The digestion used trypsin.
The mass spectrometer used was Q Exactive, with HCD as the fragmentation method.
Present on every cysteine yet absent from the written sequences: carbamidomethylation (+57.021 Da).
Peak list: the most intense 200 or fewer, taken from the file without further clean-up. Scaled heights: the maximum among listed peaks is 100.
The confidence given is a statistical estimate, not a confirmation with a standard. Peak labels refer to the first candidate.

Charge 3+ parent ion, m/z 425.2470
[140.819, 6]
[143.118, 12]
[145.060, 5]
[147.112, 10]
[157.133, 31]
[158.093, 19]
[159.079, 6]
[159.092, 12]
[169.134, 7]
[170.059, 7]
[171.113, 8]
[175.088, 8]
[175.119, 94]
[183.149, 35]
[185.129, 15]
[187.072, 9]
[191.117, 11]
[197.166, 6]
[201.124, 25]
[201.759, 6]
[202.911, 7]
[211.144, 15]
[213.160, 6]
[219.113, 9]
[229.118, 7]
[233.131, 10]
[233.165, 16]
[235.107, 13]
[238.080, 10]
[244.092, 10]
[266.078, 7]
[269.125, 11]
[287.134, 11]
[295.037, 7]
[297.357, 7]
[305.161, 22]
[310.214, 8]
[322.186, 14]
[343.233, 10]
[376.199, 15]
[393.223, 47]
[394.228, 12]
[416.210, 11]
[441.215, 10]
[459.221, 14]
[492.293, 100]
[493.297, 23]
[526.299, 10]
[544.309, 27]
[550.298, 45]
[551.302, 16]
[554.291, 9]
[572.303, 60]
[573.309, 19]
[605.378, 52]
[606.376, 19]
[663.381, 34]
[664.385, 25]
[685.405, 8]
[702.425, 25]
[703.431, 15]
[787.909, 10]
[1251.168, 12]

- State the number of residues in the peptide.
  A total of 12 residues.

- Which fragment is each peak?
  y4+ (492.293) | y1+ (175.119) | b6+ (572.303) | y5+ (605.378) | y3+ (393.223) | internal-LP-CO (183.149) | a6+ (544.309) | y6+ (702.425) | y4+ iso1 (493.297) | y2-NH3+ (305.161) | y5+ iso1 (606.376) | b6+ iso1 (573.309) | y1-NH3+ (158.093) | y6+ iso1 (703.431) | internal-LP (211.144) | y3-NH3+ (376.199) | y2+ (322.186) | b5+ (459.221) | internal-GL-CO (143.118) | y3+ iso1 (394.228) | internal-AF-CO (191.117) | b5-H2O+ (441.215) | internal-GEG (244.092) | internal-GE (187.072) | internal-AF (219.113) | b6-H2O+ (554.291) | internal-PLV (310.214) | y6-NH3+ (685.405) | internal-GL (171.113) | internal-LV (213.160) | internal-SG (145.060)

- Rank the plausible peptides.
  KSGEGLPLVAFR
P(correct): 99%
Close rivals: none close

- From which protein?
  Glutamate decarboxylase (MMYC01_207939, A0A175W3E5), residues 389 to 400.

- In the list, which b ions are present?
  b5 and b6.

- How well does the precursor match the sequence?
  The m/z calculates to 425.2470, so the error is +0.1 ppm.

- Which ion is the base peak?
  The identity of the m/z 492.293 peak is y4+: the last 4 residues (VAFR), charge 1+.